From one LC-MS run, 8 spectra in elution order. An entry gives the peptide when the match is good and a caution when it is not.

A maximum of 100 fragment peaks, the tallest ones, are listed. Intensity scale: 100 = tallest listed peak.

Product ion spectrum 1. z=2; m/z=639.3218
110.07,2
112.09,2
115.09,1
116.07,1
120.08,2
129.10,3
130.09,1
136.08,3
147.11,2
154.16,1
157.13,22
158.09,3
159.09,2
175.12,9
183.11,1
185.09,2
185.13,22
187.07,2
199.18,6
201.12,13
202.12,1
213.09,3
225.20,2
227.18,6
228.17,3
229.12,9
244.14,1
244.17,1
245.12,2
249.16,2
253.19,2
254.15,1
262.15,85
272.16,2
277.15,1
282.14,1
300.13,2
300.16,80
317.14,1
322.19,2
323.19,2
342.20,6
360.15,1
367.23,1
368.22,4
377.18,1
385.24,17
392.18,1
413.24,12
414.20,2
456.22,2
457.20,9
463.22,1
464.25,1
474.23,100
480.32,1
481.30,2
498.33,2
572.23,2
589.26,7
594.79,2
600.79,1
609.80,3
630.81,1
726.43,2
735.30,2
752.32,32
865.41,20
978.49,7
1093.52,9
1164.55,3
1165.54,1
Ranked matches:
1. LADLIYDPDSR 99%
Peak assignments:
- y4, 474.23
- y2, 262.15
- b3, 300.16
- y6, 752.32
- b2, 185.13
- a2, 157.13
- y7, 865.41
- a4, 385.24
- internal DL-CO, 201.12
- b4, 413.24
- internal DL, 229.12
- y1, 175.12
- y4-NH3, 457.20
- y9, 1093.52
- y8, 978.49
- y5, 589.26
- internal DLI, 342.20
- internal LI, 227.18
- internal LI-CO, 199.18
- Imm-Y, 136.08
- y1-NH3, 158.09
- y10, 1164.55
- internal DP, 213.09
- y2-NH3, 245.12
- y4-H2O, 456.22
- y5-NH3, 572.23
- internal IY-CO, 249.16
- y6-NH3, 735.30
- a3, 272.16
- Imm-R-NH3, 112.09
- internal AD, 187.07
- internal DP-CO, 185.09
- y2-H2O, 244.14
- y3-NH3, 360.15
- internal IYD, 392.18
- internal IY, 277.15
- precursor-NH3++, 630.81
- y3, 377.18
- b3-H2O, 282.14

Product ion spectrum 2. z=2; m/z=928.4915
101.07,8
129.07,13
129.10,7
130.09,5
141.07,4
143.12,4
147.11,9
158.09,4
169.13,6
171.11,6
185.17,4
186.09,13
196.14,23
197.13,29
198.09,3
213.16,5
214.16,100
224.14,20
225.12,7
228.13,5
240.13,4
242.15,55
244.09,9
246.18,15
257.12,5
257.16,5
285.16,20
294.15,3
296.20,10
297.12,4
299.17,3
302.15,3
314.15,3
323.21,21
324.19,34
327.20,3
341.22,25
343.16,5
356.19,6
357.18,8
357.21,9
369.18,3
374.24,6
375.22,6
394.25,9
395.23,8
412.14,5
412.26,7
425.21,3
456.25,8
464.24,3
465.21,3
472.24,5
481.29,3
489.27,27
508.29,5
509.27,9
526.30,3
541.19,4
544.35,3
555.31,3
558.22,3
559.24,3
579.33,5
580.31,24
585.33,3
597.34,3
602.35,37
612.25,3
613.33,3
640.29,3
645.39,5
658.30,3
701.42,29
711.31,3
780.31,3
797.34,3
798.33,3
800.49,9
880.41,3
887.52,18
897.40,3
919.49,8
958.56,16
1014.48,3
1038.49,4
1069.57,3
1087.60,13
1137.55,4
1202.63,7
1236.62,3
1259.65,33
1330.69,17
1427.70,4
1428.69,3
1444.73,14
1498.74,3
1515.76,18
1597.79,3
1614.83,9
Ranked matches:
1. QIVANAGDEASVVLNEVK 99%
Peak assignments:
- a2, 214.16
- b2, 242.15
- y5, 602.35
- b3-NH3, 324.19
- y12, 1259.65
- y6, 701.42
- y4, 489.27
- b3, 341.22
- b6-NH3, 580.31
- b3-H2O, 323.21
- b2-H2O, 224.14
- internal VAN, 285.16
- y15, 1515.76
- y8, 887.52
- y13, 1330.69
- y9, 958.56
- y2, 246.18
- y14, 1444.73
- y10, 1087.60
- internal AN, 186.09
- internal AG, 129.07
- b5-NH3, 509.27
- y3-H2O, 357.21
- y7, 800.49
- y1, 147.11
- internal NE, 244.09
- y16, 1614.83
- b4-H2O, 394.25
- b4-NH3, 395.23
- internal LNE, 357.18
- a1, 101.07
- precursor-H2O++, 919.49
- internal VLNE, 456.25
- y11, 1202.63
- y1-H2O, 129.10
- b2-NH3, 225.12
- b4, 412.26
- internal VA, 171.11
- y3, 375.22
- internal VANA, 356.19
- internal NEV, 343.16
- b6-H2O, 579.33
- internal ANA, 257.12
- b5-H2O, 508.29
- y4-NH3, 472.24
- internal IV, 213.16
- y1-NH3, 130.09
- internal LN, 228.13
- internal VA-CO, 143.12
- y14-NH3, 1427.70
- b12-H2O, 1137.55
- internal IV-CO, 185.17
- b11-H2O, 1038.49
- internal AN-CO, 158.09
- internal ANAG, 314.15
- b13-H2O, 1236.62
- y15-NH3, 1498.74
- internal VLN, 327.20
- y5-NH3, 585.33
- b6, 597.34
- b5, 526.30

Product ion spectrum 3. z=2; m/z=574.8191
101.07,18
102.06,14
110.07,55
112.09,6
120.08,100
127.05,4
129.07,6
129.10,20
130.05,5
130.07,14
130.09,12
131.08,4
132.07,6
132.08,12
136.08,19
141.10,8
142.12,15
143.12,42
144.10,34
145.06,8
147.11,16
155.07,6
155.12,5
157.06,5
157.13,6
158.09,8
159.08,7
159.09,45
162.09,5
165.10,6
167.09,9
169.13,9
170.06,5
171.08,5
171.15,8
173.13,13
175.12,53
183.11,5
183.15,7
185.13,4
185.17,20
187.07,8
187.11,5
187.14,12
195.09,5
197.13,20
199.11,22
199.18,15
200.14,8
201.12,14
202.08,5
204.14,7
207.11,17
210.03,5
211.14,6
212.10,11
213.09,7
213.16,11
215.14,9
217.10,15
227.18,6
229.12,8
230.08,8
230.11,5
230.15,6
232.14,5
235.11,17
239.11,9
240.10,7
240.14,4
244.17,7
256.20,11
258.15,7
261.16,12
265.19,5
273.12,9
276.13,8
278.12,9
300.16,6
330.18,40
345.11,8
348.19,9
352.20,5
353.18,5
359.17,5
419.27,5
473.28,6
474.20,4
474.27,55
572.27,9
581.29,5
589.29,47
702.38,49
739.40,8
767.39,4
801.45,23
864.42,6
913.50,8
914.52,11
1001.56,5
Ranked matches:
1. FSLVIDAIDR 99%
Peak assignments:
- Imm-F, 120.08
- y4, 474.27
- y1, 175.12
- y6, 702.38
- y5, 589.29
- b3-H2O, 330.18
- y7, 801.45
- b2, 235.11
- a2, 207.11
- b2-H2O, 217.10
- y5-NH3, 572.27
- y2-NH3, 273.12
- b3, 348.19
- y1-NH3, 158.09
- internal IDA, 300.16
- Imm-R-NH3, 112.09
- y9, 1001.56

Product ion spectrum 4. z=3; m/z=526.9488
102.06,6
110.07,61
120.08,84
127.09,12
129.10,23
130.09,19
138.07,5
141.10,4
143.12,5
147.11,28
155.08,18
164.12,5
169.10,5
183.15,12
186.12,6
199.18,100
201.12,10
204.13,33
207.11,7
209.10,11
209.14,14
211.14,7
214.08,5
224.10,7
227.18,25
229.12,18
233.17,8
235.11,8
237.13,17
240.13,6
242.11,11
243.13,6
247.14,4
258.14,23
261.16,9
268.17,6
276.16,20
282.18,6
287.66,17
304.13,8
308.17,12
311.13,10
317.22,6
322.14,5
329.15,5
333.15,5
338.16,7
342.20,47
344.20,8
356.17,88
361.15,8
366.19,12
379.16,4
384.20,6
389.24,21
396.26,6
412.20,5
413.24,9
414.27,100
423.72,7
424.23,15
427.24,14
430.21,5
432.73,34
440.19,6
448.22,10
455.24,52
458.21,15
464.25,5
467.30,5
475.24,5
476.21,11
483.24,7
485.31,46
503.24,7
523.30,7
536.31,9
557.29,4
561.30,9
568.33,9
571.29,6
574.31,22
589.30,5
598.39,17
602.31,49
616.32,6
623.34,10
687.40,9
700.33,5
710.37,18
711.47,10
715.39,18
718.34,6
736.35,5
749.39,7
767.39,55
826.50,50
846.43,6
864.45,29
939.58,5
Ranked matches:
1. FAHVFLPGSSFLEK 99%
Peak assignments:
- b3, 356.17
- Imm-F, 120.08
- Imm-H, 110.07
- y7, 767.39
- b4, 455.24
- b5, 602.31
- y8++, 432.73
- y8, 864.45
- y1, 147.11
- y2-H2O, 258.14
- y1-H2O, 129.10
- a5, 574.31
- y3, 389.24
- y2, 276.16
- y1-NH3, 130.09
- b6, 715.39
- y6, 710.37
- a4, 427.24
- internal AHV, 308.17
- internal PGS, 242.11
- internal PGSSF, 476.21
- y5, 623.34
- y4, 536.31
- a6, 687.40
- internal SSF-H2O, 304.13
- y7-H2O, 749.39
- internal PGS-H2O, 224.10
- b3-H2O, 338.16
- y8-H2O++, 423.72
- Imm-E, 102.06
- internal LPG, 268.17
- y7++, 384.20
- internal PGSSFL, 589.30
- internal PGSS, 329.15
- internal SSF, 322.14
- internal GSSF, 379.16
Further peaks fit a co-eluting peptide: IIDLIAPIGK (2+), giving y2 204.13, b2 227.18, y3 317.22, b3 342.20, y4 414.27, y5 485.31, y6 598.39, y7 711.47, y8 826.50

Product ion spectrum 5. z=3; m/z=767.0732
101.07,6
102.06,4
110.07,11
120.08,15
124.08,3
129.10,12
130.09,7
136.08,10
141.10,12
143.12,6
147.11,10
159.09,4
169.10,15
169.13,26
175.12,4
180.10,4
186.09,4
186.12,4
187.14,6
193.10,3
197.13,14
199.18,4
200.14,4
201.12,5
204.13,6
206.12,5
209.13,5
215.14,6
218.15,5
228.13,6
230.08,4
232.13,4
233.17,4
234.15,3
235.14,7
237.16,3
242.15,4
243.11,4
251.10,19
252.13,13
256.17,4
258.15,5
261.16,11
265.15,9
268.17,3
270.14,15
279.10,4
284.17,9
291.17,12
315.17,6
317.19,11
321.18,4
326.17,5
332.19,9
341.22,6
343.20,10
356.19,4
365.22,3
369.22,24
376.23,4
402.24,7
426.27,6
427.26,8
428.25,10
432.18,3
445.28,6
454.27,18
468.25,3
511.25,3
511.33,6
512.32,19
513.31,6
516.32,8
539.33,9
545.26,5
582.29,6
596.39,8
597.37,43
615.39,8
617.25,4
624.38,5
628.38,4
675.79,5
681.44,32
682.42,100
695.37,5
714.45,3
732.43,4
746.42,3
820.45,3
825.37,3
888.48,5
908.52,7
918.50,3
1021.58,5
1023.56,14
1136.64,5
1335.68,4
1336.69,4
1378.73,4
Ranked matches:
1. DYPATIFLNQLDGHVVAINAK 50%
2. DYPATIFLNQLDGHVVALNAK 50%
Peak assignments (top candidate):
- a2, 251.10
- Imm-F, 120.08
- internal PAT, 270.14
- y10, 1023.56
- internal PAT-H2O, 252.13
- y1-H2O, 129.10
- Imm-H, 110.07
- y1, 147.11
- Imm-Y, 136.08
- y4-NH3, 428.25
- y3, 332.19
- y6, 615.39
- y5, 516.32
- y9, 908.52
- y1-NH3, 130.09
- Imm-Q, 101.07
- y4, 445.28
- y3-NH3, 315.17
- y2-NH3, 201.12
- y11, 1136.64
- y2, 218.15
- y2-H2O, 200.14
- b2, 279.10
- internal LNQ, 356.19
- y7, 714.45
- y17-NH3++, 918.50
- y14++, 746.42

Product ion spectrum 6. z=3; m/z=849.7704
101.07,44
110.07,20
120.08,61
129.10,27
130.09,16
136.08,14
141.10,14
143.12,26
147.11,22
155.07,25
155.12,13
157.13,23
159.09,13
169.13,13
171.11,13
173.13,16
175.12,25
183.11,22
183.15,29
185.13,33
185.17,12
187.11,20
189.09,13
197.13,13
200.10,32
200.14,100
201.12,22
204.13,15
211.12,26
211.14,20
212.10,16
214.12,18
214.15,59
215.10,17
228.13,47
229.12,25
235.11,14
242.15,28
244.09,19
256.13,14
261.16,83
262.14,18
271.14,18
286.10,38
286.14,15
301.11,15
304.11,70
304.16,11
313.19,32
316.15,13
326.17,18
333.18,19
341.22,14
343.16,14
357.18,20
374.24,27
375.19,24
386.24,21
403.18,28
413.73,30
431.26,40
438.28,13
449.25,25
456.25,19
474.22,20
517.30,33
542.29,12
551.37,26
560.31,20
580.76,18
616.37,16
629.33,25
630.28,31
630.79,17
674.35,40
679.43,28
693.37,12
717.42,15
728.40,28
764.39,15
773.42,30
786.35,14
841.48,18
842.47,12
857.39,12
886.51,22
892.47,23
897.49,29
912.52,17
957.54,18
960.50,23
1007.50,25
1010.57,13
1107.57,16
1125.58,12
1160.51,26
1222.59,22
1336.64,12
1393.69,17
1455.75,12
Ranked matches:
1. ARPLIQM[+15.9949]ALDSLDFDQTVALADK 90%
Peak assignments:
- Imm-F, 120.08
- Imm-Q, 101.07
- y5, 517.30
- b7++, 413.73
- b8, 897.49
- b6, 679.43
- y1-H2O, 129.10
- b2-NH3, 211.12
- b5, 551.37
- b8++, 449.25
- b18-NH3++, 1007.50
- y9, 960.50
- y11, 1222.59
- y1, 147.11
- y3, 333.18
- y2, 262.14
- y10, 1107.57
- y1-NH3, 130.09
- y6, 616.37
- y7, 717.42
- b9, 1010.57
- b4, 438.28
- y3-NH3, 316.15

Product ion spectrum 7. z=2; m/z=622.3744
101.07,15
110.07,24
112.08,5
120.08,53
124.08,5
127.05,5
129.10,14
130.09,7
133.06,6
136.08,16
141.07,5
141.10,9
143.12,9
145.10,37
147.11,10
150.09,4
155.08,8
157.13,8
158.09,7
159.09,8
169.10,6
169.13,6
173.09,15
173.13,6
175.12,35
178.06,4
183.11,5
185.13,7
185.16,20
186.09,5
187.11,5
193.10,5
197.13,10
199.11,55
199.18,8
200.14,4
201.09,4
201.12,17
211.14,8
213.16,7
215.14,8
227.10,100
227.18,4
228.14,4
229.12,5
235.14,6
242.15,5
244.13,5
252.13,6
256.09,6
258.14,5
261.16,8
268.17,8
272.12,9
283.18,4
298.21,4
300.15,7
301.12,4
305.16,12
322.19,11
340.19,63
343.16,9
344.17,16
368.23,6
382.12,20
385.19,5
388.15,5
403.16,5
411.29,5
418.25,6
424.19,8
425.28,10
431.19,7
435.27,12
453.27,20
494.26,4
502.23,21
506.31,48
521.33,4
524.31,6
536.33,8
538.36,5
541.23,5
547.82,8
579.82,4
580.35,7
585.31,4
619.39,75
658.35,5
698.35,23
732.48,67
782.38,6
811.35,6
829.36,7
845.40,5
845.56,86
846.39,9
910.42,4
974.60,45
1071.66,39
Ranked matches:
1. TAPELLIALFR 99%
Peak assignments:
- internal PE, 227.10
- y7, 845.56
- y5, 619.39
- y6, 732.48
- internal PEL, 340.19
- internal PE-CO, 199.11
- Imm-F, 120.08
- y4, 506.31
- y8, 974.60
- y9, 1071.66
- a2, 145.10
- y1, 175.12
- internal PELL, 453.27
- b2, 173.09
- y3, 435.27
- y2-NH3, 305.16
- y2, 322.19
- internal AP-CO, 141.10
- y9++, 536.33
- internal LL-CO, 199.18
- internal LF, 261.16
- b2-H2O, 155.08
- internal IA-CO, 157.13
- internal IA, 185.13
- y1-NH3, 158.09
- internal AP, 169.10
- y3-NH3, 418.25
- b3-H2O, 252.13
- a3, 242.15
- internal LLIA, 411.29
- internal LL, 227.18
- b5-H2O, 494.26
- internal LIA, 298.21

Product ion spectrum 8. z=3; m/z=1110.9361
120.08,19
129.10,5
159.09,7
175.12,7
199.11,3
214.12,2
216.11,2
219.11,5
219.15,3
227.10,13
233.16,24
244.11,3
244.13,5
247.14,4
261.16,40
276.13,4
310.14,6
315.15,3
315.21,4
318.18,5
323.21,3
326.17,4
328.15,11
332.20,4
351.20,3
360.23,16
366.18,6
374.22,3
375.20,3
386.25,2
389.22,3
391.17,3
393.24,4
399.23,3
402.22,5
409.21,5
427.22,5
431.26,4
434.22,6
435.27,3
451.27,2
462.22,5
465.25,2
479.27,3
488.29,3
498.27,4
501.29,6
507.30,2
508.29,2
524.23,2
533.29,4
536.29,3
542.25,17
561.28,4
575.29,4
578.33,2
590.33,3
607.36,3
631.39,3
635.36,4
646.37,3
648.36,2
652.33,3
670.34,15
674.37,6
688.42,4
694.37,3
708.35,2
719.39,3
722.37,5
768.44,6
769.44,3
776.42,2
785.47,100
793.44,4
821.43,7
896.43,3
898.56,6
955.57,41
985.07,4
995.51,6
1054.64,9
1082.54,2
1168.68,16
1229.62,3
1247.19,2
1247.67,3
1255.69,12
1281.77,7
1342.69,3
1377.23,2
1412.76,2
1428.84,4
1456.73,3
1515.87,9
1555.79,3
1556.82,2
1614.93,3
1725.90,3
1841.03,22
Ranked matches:
1. FLVFAGWPETVDKPEVSFLNVGIPGPVFIR 99%
Peak assignments:
- y7, 785.47
- y9, 955.57
- b2, 261.16
- a2, 233.16
- y17, 1841.03
- Imm-F, 120.08
- internal PETVD, 542.25
- b3, 360.23
- y11, 1168.68
- internal PETVDK, 670.34
- internal PE, 227.10
- y23++, 1255.69
- internal PET, 328.15
- y14, 1515.87
- y10, 1054.64
- y1, 175.12
- Imm-W, 159.09
- y12, 1281.77
- b7, 821.43
- y7-NH3, 768.44
- internal PET-H2O, 310.14
- y8, 898.56
- internal FAGW, 462.22
- internal DK, 244.13
- internal VFA, 318.18
- internal PETV, 427.22
- internal FA, 219.11
- internal FAG, 276.13
- internal VF, 247.14
- internal PEV, 326.17
- b6, 635.36
- internal LVFA, 431.26
- y6, 688.42
- a7, 793.44
- internal PGPVF, 498.27
- y7++, 393.24
- y13, 1428.84
- y18++, 985.07
- internal PGPV, 351.20
- y3, 435.27
- internal VF-CO, 219.15
- y15, 1614.93
- internal AGW, 315.15
- y5, 631.39
- internal GW, 244.11
- a6, 607.36
- internal PE-CO, 199.11
- internal FLN, 375.20
- y26++, 1412.76
- b5, 578.33
- y25++, 1377.23
- internal GW-CO, 216.11
- internal NV, 214.12
- b4, 507.30

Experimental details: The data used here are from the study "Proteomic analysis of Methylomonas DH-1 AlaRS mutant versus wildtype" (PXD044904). The material is from Methylomonas sp. The peptides come from proteins digested with trypsin. Instrument: Q Exactive Plus; fragmentation: HCD.